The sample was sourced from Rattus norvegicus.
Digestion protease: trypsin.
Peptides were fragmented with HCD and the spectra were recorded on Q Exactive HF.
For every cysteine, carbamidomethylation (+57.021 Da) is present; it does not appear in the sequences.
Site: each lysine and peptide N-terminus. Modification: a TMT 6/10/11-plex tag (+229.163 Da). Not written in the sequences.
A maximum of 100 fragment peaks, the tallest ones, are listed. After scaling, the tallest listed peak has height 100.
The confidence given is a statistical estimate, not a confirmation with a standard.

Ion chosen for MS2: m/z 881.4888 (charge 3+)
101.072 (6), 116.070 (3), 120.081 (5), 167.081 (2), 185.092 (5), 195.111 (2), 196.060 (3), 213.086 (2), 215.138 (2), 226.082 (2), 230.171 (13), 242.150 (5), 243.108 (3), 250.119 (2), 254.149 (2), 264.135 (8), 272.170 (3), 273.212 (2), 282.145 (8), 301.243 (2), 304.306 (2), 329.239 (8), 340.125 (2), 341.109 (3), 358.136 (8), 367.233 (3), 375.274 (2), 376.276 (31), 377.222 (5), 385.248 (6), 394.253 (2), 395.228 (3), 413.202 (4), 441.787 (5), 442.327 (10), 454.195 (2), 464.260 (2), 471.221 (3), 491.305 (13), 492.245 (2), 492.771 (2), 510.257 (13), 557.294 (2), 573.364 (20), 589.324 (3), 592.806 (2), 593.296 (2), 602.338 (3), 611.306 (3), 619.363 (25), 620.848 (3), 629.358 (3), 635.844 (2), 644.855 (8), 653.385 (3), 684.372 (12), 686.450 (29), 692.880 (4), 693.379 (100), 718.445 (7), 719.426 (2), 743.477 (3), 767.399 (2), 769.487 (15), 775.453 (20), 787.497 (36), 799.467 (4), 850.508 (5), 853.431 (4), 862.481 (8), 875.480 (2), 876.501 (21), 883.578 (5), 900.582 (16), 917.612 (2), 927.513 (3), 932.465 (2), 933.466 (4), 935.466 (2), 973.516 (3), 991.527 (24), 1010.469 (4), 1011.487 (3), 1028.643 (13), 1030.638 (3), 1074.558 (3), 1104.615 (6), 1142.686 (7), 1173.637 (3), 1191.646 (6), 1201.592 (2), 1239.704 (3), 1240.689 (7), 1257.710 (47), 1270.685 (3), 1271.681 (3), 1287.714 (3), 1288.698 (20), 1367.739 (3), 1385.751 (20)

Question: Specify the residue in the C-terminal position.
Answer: Lysine (K)

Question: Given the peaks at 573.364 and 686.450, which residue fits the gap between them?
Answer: The residue matching the gap of 113.086 is leucine or isoleucine (L/I), residue mass 113.084.

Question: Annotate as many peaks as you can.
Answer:
m/z 693.379: y(11)++
m/z 1257.710: b(9)
m/z 787.497: b(5)
m/z 376.276: y(1)
m/z 686.450: b(4)
m/z 619.363: y(3)
m/z 991.527: y(7)
m/z 876.501: y(6)
m/z 1385.751: y(11)
m/z 1288.698: y(10)
m/z 775.453: y(5)
m/z 573.364: b(3)
m/z 900.582: b(6)
m/z 769.487: b(5)-H2O
m/z 1028.643: b(7)
m/z 510.257: int(PPSLD)
m/z 491.305: y(2)
m/z 230.171: intact tag
m/z 684.372: y(11)-H2O++
m/z 442.327: b(2)
m/z 329.239: b(1)
m/z 264.135: int(PPS-H2O)
m/z 644.855: y(10)++
m/z 358.136: int(QND)
m/z 282.145: int(PPS)
m/z 1142.686: b(8)
m/z 1240.689: b(9)-NH3
m/z 1104.615: y(8)
m/z 1191.646: y(9)
m/z 101.072: imm. Q
m/z 185.092: int(PS)
m/z 242.150: int(LQ)
m/z 413.202: int(PSLD)
m/z 1271.681: y(10)-NH3
m/z 611.306: int(PPSLDT)
m/z 395.228: int(PPSL)
m/z 1270.685: y(10)-H2O
m/z 1173.637: y(9)-H2O
m/z 471.221: int(LQND)
m/z 973.516: y(7)-H2O
m/z 602.338: y(3)-NH3
m/z 1239.704: b(9)-H2O
m/z 243.108: int(QN)
m/z 1367.739: y(11)-H2O
m/z 215.138: int(LT)
m/z 875.480: precursor-H2O+++
m/z 213.086: int(DP)
m/z 635.844: y(10)-H2O++
m/z 167.081: int(PS-H2O)
m/z 195.111: int(PP)
m/z 301.243: a(1)

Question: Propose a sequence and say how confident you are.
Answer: VLMLTLQNDPPSLDTGVQDK (confidence 99%)

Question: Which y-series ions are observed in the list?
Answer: y1, y2, y3, y5, y6, y7, y8, y9, y10 and y11.

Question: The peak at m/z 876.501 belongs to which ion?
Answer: Ion y(6) is the peak at m/z 876.501: the last 6 residues (TGVQDK), charge 1+.

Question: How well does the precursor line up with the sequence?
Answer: Against the calculated m/z of 881.4874, the error is +1.6 ppm.

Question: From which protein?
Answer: Serine/threonine-protein kinase OSR1 (Oxsr1, A0A8I5ZNK2), residues 235 to 254.